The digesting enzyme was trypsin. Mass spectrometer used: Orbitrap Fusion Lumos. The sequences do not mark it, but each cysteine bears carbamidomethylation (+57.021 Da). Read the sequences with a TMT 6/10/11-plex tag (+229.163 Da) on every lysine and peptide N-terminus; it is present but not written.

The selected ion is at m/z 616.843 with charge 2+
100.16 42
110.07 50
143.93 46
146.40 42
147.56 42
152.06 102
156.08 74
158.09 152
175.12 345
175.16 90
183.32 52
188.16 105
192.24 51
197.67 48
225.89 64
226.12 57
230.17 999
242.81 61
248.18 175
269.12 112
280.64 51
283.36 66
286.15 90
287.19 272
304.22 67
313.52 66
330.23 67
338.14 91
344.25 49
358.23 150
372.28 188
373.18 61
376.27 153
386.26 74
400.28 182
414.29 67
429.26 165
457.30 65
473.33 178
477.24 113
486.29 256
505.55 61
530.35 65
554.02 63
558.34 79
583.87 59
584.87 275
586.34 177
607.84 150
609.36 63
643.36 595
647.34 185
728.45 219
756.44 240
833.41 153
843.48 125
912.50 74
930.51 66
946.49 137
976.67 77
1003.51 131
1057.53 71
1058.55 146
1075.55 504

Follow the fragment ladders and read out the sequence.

The neutral mass calculated from the precursor m/z 616.843 and charge 2+ is 1231.671 Da.

The y series goes from the C-terminus, and its starting value is water plus a proton (19.018):
y1 175.12: +156.10 = R
y(n) 477.24: +302.12 = residues left unassigned
y(n) 647.34: +170.10 = tentatively A + V, or G + L/I, order unknown
y(n) 833.41: +186.07 = tentatively W, or A + D, or E + G, order unknown
y(n) 946.49: +113.08 = L/I
Step from the final y ion to the whole peptide (MH+): 286.19 = G with the terminal +229.16

The b series goes from the N-terminus, and its starting value is a proton (1.007):
b1 287.19: +286.18 = G with the terminal +229.16
b2 400.28: +113.09 = L/I
b3 457.30: +57.02 = G
b4 586.34: +129.04 = E
b5 643.36: +57.02 = G
b6 756.44: +113.08 = L/I
b7 843.48: +87.04 = S
b8 930.51: +87.03 = S
Spacing between the final b ion and MH+ minus water: 284.16 = tentatively Q + R, order unknown

Across the two ladders, b 930.51 to the complement of y 175.12: 128.06 = Q

The spectrum matches GLGEGISSQR, whose calculated mass is 1231.672 Da. Note that the steps do not separate L from I.

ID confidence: very high, 99%
Annotation: y1-17 158.09 | y1 175.12 | cleaved tag 230.17 | y2-17 286.15 | b1 287.19 | a2 372.28 | y3-17 373.18 | b2 400.28 | b3 457.30 | y4 477.24 | a4 558.34 | b4 586.34 | precursor-18^2+ 607.84 | b5 643.36 | y6 647.34 | a6 728.45 | b6 756.44 | y8 833.41 | b7 843.48 | b8-18 912.50 | b8 930.51 | y9 946.49